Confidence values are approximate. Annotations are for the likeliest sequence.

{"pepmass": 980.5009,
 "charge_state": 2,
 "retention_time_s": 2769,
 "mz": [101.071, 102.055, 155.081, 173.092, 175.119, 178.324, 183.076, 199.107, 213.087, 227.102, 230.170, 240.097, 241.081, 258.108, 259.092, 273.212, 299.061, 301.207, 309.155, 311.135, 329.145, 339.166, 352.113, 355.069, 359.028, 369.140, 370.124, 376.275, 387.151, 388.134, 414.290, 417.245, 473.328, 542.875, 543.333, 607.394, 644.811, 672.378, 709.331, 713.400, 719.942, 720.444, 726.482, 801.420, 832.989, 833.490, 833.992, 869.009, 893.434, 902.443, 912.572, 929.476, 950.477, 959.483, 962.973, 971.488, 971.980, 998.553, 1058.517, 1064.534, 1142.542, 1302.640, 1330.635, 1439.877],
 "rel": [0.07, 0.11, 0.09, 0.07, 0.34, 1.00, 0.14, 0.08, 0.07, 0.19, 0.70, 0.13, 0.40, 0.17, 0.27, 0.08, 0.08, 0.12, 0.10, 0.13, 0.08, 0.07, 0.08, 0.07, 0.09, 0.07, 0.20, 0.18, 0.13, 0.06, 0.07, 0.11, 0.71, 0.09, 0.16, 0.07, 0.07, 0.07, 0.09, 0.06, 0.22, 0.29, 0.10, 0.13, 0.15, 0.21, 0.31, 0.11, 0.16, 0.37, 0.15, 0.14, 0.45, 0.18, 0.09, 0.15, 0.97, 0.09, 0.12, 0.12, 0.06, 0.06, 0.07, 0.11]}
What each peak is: y1 +R 175.12 | y3 +LE 417.25 | y10²⁺ 644.81 | y11²⁺ +E 709.33 | b1 +(+229.16)-A 301.21 | b2 +L 414.29 | b3 +E 543.33 | b4 +E 672.38 | b5 +E 801.42 | b6 +Q 929.48 | b7 +E 1058.52 | b13²⁺ 893.43 | y9-NH3 1142.54 | a1 273.21 | precursor-H2O²⁺ 971.49 | precursor-NH3²⁺ 971.98 | internal-QEA-H2O 311.14 | internal-QEA 329.15 | internal-EEQ-H2O 369.14 | internal-EEE-H2O 370.12 | internal-EEQ 387.15 | internal-EEE 388.13 | immonium Q 101.07 | immonium E 102.06 | whole tag 230.17
Sequences that fit: {"(+229.16)-ALEEEQEAREELER": "strong, 90%"}
Molecular formula: C78[13C]4H135N22[15N]O32
Theoretical neutral mass: 1958.9748 Da
Precursor error: +6.3 ppm
Intensity explained: 38%
Bond coverage: 9 of 13
Protein match: Myosin-14 (Myh14, Q6URW6)
Residues: 1512-1525
Protein's organism: Mus musculus
Order not fixed by the main ion series: A8-E11, L12-E13

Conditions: The sample is from Mus musculus. Recorded for this sample: strain: C57BL/6J; material: quadriceps muscle; extract: TiO2 phosphopeptide enrichment (acetyl-lysine flow-through); sex: male; mixed groups: young, aged, aged + Corylin, pooled reference. Protease used: trypsin. Analysis was carried out on Orbitrap Fusion Lumos.